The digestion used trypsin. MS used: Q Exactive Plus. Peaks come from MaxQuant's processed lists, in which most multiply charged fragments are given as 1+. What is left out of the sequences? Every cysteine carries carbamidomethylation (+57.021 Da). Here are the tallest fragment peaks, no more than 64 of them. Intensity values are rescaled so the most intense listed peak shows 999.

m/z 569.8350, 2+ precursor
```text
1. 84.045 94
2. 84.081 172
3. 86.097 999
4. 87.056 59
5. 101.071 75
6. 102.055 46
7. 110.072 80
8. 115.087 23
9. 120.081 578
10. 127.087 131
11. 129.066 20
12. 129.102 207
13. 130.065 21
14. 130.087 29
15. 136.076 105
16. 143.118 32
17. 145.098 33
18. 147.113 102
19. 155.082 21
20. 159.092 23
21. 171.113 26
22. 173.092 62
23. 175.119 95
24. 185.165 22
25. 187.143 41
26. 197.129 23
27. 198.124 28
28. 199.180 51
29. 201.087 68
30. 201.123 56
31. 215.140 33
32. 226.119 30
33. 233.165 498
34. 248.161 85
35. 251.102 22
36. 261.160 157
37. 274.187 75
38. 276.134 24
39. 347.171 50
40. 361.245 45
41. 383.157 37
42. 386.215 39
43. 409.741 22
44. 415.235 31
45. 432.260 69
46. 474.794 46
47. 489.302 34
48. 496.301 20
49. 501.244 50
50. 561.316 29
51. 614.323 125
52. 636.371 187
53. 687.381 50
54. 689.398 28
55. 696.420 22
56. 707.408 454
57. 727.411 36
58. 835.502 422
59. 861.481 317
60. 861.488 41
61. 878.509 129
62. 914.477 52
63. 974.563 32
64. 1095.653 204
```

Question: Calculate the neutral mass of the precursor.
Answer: 1137.655 Da, obtained as 2 × (m/z − 1.00728).

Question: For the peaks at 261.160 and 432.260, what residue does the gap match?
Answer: The residue matching the gap of 171.100 is lysine (K) with carbamylation, residue mass 171.101.

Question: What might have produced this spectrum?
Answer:
1. FLK[+43.0058]AFQLTK 90%

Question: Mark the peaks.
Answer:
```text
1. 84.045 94 immonium Q-17
2. 84.081 172 immonium K-17
3. 86.097 999 immonium L/I
4. 87.056 59 none
5. 101.071 75 immonium Q
6. 102.055 46 none
7. 110.072 80 none
8. 115.087 23 none
9. 120.081 578 immonium F
10. 127.087 131 none
11. 129.066 20 none
12. 129.102 207 y1-18
13. 130.065 21 none
14. 130.087 29 y1-17
15. 136.076 105 none
16. 143.118 32 none
17. 145.098 33 none
18. 147.113 102 y1
19. 155.082 21 none
20. 159.092 23 none
21. 171.113 26 none
22. 173.092 62 none
23. 175.119 95 none
24. 185.165 22 none
25. 187.143 41 int LT-28
26. 197.129 23 int LT-18
27. 198.124 28 none
28. 199.180 51 none
29. 201.087 68 none
30. 201.123 56 none
31. 215.140 33 int LT
32. 226.119 30 none
33. 233.165 498 a2
34. 248.161 85 y2
35. 251.102 22 none
36. 261.160 157 b2
37. 274.187 75 none
38. 276.134 24 int FQ
39. 347.171 50 int AFQ
40. 361.245 45 y3
41. 383.157 37 none
42. 386.215 39 none
43. 409.741 22 none
44. 415.235 31 b3-17
45. 432.260 69 b3
46. 474.794 46 none
47. 489.302 34 y4
48. 496.301 20 y8^2+
49. 501.244 50 none
50. 561.316 29 precursor-17^2+
51. 614.323 125 none
52. 636.371 187 y5
53. 687.381 50 none
54. 689.398 28 y6-18
55. 696.420 22 none
56. 707.408 454 y6
57. 727.411 36 none
58. 835.502 422 none
59. 861.481 317 y7-17
60. 861.488 41 none
61. 878.509 129 y7
62. 914.477 52 none
63. 974.563 32 none
64. 1095.653 204 none
```

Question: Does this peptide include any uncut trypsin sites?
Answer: Zero missed sites.

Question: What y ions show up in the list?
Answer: y1, y2, y3, y4, y5, y6, y7 and y8.

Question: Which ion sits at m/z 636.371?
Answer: The peak at m/z 636.371 is assigned to y5, which represents the last 5 residues (FQLTK), charge 1+.